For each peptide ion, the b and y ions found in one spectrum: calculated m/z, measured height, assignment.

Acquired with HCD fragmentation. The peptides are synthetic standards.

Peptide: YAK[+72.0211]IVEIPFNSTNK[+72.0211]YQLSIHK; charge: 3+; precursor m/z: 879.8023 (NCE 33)
435.2238=1.00 b3
875.4565=0.47 b14²⁺
874.9520=0.43 y14²⁺
284.1717=0.22 y2
888.4938=0.21 y7
1749.9058=0.19 b14
484.2878=0.19 y4
1748.8966=0.18 y14
1202.6528=0.15 y9
889.5029=0.14 b7
1390.7325=0.12 y11
548.3079=0.11 b4
1504.7754=0.11 y12
776.4189=0.11 b6
1303.7004=0.10 y10
597.3719=0.10 y5
1088.6099=0.08 y8
725.4304=0.08 y6
931.4940=0.08 y15²⁺
235.1077=0.07 b2
397.2558=0.06 y3
752.8914=0.05 y12²⁺
647.3763=0.05 b5
147.1128=0.05 y1
1651.8439=0.04 y13
826.4255=0.03 y13²⁺
1045.5494=0.02 y17²⁺
695.8699=0.02 y11²⁺
652.3539=0.01 y10²⁺
601.8300=0.01 y9²⁺
544.8086=0.01 y8²⁺
996.0153=0.01 y16²⁺
324.1918=0.01 b5²⁺
445.2551=0.01 b7²⁺

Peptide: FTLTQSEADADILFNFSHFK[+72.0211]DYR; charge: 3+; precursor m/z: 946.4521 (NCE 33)
338.1823=1.00 y2
175.1190=0.52 y1
1545.7485=0.41 y11
1285.5961=0.39 y9
1432.6644=0.37 y10
1024.4846=0.31 y7
249.1234=0.31 b2
937.4526=0.26 y6
800.3937=0.22 y5
1171.5531=0.22 y8
887.4334=0.17 y13²⁺
653.3253=0.12 y4
1658.8325=0.11 y12
1015.9839=0.11 y16²⁺
716.8359=0.10 y10²⁺
1124.0212=0.10 y18²⁺
453.2092=0.09 y3
327.1663=0.08 y4²⁺
829.9199=0.07 y12²⁺
1080.5052=0.07 y17²⁺
980.4654=0.06 y15²⁺
469.2299=0.06 y6²⁺
1238.5745=0.06 y20²⁺
643.3016=0.05 y9²⁺

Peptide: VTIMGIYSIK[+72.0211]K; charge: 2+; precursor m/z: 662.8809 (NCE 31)
880.5139=1.00 y7
1011.5543=0.93 y8
347.2289=0.75 y2
710.4083=0.57 y5
201.1234=0.54 b2
547.3450=0.38 y4
1124.6384=0.37 y9
314.2074=0.28 b3
147.1128=0.19 y1
823.4924=0.17 y6
460.3130=0.12 y3
1225.6860=0.08 y10
506.2808=0.06 y8²⁺
778.4167=0.04 b7
502.2694=0.04 b5
865.4488=0.02 b8
445.2479=0.02 b4
355.7078=0.01 y5²⁺
615.3535=0.01 b6

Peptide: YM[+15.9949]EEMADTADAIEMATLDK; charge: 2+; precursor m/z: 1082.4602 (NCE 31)
311.1060=1.00 b2
569.1912=0.67 b4
1464.6886=0.50 y14
476.2715=0.49 y4
440.1486=0.46 b3
807.3917=0.43 y7
1393.6515=0.40 y13
678.3491=0.36 y6
1278.6246=0.33 y12
1595.7291=0.32 y15
547.3086=0.32 y5
991.5129=0.28 y9
375.2238=0.25 y3
1106.5398=0.24 y10
1177.5769=0.22 y11
262.1397=0.20 y2
639.8159=0.18 y12²⁺
700.2317=0.16 b5
771.2688=0.16 b6
147.1128=0.15 y1
920.4758=0.09 y8
1853.8143=0.07 y17
987.3434=0.03 b8
862.8895=0.03 y16²⁺
1173.4075=0.03 b10
697.3294=0.02 y13²⁺
1058.3805=0.02 b9
1357.5287=0.01 b12
886.2957=0.01 b7

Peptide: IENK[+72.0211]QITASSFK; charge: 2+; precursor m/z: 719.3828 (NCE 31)
640.3301=1.00 y6
243.1339=0.83 b2
881.4727=0.77 y8
753.4141=0.77 y7
539.2824=0.45 y5
1195.6317=0.41 y10
468.2453=0.40 y4
147.1128=0.32 y1
381.2133=0.28 y3
357.1768=0.24 b3
557.2930=0.24 b4
294.1812=0.23 y2
1081.5887=0.22 y9
541.2980=0.15 y9²⁺
598.3195=0.13 y10²⁺
685.3515=0.12 b5
798.4356=0.10 b6
1324.6743=0.10 y11
450.2453=0.05 b7²⁺
646.3301=0.04 b11²⁺
970.5204=0.02 b8
662.8408=0.01 y11²⁺
899.4833=0.01 b7
572.7958=0.01 b10²⁺
320.6687=0.01 y6²⁺
1291.6528=0.01 b11
399.7214=0.01 b6²⁺

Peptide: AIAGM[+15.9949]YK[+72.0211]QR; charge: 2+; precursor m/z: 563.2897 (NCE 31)
185.1284=1.00 b2
941.4509=0.83 y7
870.4138=0.49 y6
666.3569=0.47 y4
175.1190=0.29 y1
303.1775=0.23 y2
503.2936=0.21 y3
471.2291=0.15 y7²⁺
256.1656=0.14 b3
435.7105=0.13 y6²⁺
813.3923=0.10 y5
407.1998=0.07 y5²⁺
313.1870=0.05 b4
412.2046=0.01 b7²⁺
527.7711=0.01 y8²⁺
951.4604=0.01 b8
823.4019=0.01 b7
623.2858=0.01 b6
476.2339=0.01 b8²⁺
333.6821=0.01 y4²⁺